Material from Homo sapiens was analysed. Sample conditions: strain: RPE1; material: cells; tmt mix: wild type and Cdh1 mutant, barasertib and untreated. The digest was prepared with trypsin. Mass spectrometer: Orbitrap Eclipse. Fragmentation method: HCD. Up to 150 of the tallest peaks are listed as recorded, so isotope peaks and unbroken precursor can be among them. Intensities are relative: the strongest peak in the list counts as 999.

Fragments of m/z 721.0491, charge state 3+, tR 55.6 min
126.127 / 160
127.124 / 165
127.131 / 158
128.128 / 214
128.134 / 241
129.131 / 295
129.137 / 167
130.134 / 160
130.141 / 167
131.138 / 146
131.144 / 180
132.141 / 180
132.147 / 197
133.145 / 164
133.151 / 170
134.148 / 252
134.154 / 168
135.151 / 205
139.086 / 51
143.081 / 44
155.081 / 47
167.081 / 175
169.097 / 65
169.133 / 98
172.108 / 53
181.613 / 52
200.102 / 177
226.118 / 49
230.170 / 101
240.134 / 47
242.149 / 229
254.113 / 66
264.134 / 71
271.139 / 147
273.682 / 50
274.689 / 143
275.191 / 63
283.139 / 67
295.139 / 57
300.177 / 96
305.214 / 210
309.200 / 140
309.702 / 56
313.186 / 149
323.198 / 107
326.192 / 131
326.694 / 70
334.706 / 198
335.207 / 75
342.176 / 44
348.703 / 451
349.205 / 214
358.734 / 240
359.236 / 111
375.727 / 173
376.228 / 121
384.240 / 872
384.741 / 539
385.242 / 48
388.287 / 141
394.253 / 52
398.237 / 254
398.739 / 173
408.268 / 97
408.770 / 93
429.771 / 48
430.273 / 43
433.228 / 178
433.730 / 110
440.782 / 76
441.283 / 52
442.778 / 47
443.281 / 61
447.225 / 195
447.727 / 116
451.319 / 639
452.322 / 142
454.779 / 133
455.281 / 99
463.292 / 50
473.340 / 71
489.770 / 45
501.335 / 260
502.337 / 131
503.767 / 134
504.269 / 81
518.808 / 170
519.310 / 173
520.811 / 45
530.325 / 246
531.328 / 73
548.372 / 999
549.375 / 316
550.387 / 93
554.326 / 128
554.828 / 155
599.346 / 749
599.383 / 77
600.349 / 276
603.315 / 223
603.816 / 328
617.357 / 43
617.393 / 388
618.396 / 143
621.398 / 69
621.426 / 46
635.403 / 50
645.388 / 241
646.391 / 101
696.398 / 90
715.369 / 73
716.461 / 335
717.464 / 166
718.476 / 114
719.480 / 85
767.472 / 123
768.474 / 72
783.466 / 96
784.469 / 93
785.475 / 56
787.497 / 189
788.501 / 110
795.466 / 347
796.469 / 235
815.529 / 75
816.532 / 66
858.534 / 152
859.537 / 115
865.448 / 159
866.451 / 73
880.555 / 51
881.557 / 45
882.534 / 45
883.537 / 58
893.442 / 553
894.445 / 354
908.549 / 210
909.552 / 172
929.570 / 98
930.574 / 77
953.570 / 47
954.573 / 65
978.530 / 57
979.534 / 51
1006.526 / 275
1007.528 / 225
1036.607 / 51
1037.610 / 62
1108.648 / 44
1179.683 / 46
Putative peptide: [TMTpro]-MFIAT[Phospho]FHFPHPK[TMTpro]
Estimated probability: 90%
Next best: none
Modified residues: a TMTpro tag on the N-terminus, phosphorylation on T5 and a TMTpro tag on K12
Error: +0.6 ppm
Bonds covered: 2 of 11
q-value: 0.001
Taxon: Homo sapiens
Precursor neutral mass: 2160.125 Da
Order not shown by the fragments: M1-H10
Annotation: 126.127 [reporter]; 127.124 [reporter]; 127.131 [reporter]; 128.128 [reporter]; 128.134 [reporter]; 129.131 [reporter]; 129.137 [reporter]; 130.134 [reporter]; 130.141 [reporter]; 131.138 [reporter]; 131.144 [reporter]; 132.141 [reporter]; 132.147 [reporter]; 133.145 [reporter]; 133.151 [reporter]; 134.148 [reporter]; 134.154 [reporter]; 135.151 [reporter]; 274.689 [y2++]; 275.191 [y2++ isotope]; 305.214 [cleaved tag]; 334.706 [y3-NH3++]; 335.207 [y3-NH3++ isotope]; 451.319 [y1]; 452.322 [y1 isotope]; 548.372 [y2]; 549.375 [y2 isotope]; 715.369 [precursor-NH3+++]